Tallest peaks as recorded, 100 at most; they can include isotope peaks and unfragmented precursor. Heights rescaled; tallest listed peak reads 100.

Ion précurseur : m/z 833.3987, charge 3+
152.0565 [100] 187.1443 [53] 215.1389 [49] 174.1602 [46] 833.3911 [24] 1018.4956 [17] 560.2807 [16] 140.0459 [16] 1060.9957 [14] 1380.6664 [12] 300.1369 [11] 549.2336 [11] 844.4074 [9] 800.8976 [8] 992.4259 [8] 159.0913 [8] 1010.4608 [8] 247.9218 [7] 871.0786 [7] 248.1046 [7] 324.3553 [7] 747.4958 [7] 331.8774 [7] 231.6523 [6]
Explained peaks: 187.1443 -> a2, 215.1389 -> b2, 1060.9957 -> y21++, 1380.6664 -> y13, 844.4074 -> y16++, 800.8976 -> y15++, 159.0913 -> Imm-W, 1010.4608 -> y20++
Putative IDs: {"TLYTSSSASGYPIHSLDDGGWVGK": "90%"}
Explained intensity: 35%; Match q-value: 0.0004; Protein match: Protein kinase domain-containing protein (CELE_H05L14.1, G5EEA3); Protein's organism: Caenorhabditis elegans

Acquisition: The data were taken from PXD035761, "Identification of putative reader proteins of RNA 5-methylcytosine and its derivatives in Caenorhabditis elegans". The material is from Caenorhabditis elegans. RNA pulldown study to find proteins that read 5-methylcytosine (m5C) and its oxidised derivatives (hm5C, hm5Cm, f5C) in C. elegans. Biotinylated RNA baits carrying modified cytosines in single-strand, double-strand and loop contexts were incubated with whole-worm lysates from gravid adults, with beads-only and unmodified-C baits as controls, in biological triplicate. Conditions of this sample: material: whole worm lysate, RNA bait pulldown; time: gravid adult; medium: NGM plates with E. coli HB101. Digestion: trypsin. The spectra were recorded on Q Exactive. Charge deconvolution was applied to those fragments whose charge was readable.